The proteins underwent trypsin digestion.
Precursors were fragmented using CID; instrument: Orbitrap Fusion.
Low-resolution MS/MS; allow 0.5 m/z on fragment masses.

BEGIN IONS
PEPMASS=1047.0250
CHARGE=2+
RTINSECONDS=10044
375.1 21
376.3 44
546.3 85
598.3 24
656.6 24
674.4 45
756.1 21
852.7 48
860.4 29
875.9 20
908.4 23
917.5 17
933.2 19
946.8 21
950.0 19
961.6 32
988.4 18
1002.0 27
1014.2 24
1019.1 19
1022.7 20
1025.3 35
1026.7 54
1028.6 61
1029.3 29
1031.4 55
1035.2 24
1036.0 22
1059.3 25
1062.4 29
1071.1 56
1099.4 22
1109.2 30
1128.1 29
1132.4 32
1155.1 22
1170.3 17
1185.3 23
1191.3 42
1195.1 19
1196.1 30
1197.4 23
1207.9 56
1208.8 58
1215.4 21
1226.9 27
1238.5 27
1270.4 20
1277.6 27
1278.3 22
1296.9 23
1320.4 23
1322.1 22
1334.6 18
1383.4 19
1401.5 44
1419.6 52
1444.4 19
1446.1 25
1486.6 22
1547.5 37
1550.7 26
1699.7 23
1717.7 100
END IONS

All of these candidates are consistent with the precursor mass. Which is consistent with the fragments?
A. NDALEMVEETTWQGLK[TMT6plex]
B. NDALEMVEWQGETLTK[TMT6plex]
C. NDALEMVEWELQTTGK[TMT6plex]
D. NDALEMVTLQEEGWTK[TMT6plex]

A, i.e. NDALEMVEETTWQGLK[TMT6plex].

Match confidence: 99%
Marked peaks: 376.3 -> y1 | 546.3 -> y3 | 674.4 -> y4 | 860.4 -> y5 | 961.6 -> y6 | 1062.4 -> y7 | 1191.3 -> y8 | 1320.4 -> y9 | 1419.6 -> y10 | 1550.7 -> y11 | 1031.4 -> b9 | 1132.4 -> b10 | 1547.5 -> b13 | 1717.7 -> b15 | 756.1 -> b7-NH3 | 1014.2 -> b9-NH3 | 1215.4 -> b11-H2O | 1401.5 -> b12-H2O | 1699.7 -> b15-H2O